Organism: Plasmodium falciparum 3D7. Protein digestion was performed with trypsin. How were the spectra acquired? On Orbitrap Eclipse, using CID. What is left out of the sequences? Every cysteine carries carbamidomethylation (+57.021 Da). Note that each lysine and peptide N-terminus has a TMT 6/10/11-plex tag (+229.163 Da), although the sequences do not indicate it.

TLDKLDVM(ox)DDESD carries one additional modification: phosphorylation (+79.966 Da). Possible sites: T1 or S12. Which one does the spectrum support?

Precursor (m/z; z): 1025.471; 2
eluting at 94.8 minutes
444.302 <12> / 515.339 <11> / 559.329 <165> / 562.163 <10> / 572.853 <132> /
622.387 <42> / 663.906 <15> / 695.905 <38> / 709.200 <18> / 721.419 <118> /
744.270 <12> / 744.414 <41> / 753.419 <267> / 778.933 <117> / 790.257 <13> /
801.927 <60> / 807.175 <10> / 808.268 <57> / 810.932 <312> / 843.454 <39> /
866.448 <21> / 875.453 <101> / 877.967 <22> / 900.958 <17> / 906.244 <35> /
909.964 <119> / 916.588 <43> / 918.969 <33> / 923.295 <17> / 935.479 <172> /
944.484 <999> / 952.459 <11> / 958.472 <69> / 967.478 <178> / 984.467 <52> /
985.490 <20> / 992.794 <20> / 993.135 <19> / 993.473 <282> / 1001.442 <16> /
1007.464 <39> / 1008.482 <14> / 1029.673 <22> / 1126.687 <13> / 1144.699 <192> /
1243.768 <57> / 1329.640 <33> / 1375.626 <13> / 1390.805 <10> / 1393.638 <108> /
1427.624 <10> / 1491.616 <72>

The modification is located at S12, i.e. TLDKLDVM(ox)DDES(ph)D. There is a fit between b9(2+) at 753.419, b10(2+) at 810.932 and b6 at 1144.699 and S12, and none between b9(2+) at 753.419, b10(2+) at 810.932 and b6 at 1144.699 and T1.

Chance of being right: 99%
Labelled peaks: {"444.302": "b2", "559.329": "b3", "562.163": "y5-H3PO4", "572.853": "b6(2+)", "622.387": "b7(2+)", "695.905": "b8(2+)", "709.200": "y6-H3PO4", "744.414": "b9-H2O(2+)", "753.419": "b9(2+)", "801.927": "b10-H2O(2+)", "807.175": "y6", "808.268": "y7-H3PO4", "810.932": "b10(2+)", "866.448": "b11-H2O(2+)", "875.453": "b11(2+)", "906.244": "y7", "909.964": "b12-H3PO4(2+)", "916.588": "b4", "923.295": "y8-H3PO4", "993.473": "precursor-CH4SO(2+)", "1029.673": "b5", "1126.687": "b6-H2O", "1144.699": "b6", "1243.768": "b7", "1390.805": "b8", "1393.638": "y10-H3PO4", "1427.624": "y10-CH4SO", "1491.616": "y10"}